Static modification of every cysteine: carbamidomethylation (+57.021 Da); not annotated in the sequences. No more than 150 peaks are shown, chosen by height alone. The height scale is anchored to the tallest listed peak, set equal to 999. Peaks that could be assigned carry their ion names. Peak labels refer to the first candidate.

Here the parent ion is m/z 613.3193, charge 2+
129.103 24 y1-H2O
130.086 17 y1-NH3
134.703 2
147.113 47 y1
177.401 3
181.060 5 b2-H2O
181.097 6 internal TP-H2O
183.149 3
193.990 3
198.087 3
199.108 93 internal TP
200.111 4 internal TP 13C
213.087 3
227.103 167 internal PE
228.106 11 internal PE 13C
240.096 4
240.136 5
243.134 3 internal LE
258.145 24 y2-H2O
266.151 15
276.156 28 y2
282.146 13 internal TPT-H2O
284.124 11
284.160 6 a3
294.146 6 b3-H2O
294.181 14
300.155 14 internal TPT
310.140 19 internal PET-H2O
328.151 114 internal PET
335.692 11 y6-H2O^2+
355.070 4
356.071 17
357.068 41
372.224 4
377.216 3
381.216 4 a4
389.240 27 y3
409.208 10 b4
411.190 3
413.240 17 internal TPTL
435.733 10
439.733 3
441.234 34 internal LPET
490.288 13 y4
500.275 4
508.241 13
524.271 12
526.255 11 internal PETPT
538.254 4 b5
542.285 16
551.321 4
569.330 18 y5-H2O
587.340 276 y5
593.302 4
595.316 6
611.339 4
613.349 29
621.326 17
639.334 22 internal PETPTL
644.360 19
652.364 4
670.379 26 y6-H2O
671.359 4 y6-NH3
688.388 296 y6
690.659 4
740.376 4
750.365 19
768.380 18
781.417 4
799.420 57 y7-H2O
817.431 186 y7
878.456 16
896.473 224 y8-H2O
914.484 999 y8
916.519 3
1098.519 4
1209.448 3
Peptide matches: {"[Gln->pyro-Glu]-QSLPETPTLEK": "very strong, 99%"}
Mass error: +0.2 ppm | Intensity explained: 89% | Bond coverage: 8 of 10 | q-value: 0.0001 | Observed mass: 1224.624 Da | Stretches of unproven order: Q1-L3

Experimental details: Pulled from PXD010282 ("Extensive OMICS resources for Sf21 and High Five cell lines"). The study's record names Spodoptera frugiperda and Trichoplusia ni. The sample: strain: High Five; material: cells; extract: tryptic peptides, high pH reversed-phase prefractionated; method: MaxQuant Andromeda peak list, HCD FTMS. The protease here was trypsin. The peak lists were processed by MaxQuant, which moves fragments of known charge to their 1+ m/z.